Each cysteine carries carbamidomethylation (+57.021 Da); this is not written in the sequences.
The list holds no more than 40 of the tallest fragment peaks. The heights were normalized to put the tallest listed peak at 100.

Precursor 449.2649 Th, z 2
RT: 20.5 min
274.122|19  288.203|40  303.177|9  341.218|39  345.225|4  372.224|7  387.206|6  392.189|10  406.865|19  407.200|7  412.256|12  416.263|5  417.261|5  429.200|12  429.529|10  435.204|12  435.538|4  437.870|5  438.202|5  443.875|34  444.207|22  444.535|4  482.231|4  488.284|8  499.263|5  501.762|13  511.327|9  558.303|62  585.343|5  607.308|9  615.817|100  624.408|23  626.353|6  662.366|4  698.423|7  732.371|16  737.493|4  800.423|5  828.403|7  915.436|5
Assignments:
341.218,y3
412.256,y4
511.327,y5
624.408,y6
737.493,y7
274.122,b2
387.206,b3
Leading candidate: CLIVAPPK
Reliability: 0.99
Next best: nothing close
Modifications: only the fixed ones | Chemical formula: C41H72N10O10S | Precursor error: -0.1 ppm | Matched intensity: 19% | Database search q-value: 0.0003 | From protein: Transcription termination factor Rho (rho, Q1D0P8) | Precursor neutral mass: 896.515 Da | Order taken from the database: P6-K8

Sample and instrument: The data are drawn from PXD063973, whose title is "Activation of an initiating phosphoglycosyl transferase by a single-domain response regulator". The sample was obtained from Myxococcus xanthus DK 1622. Experimental condition: strain: DK1622 background; material: cells. enzyme=trypsin. Recorded with HCD fragmentation (instrument: Orbitrap Exploris 480).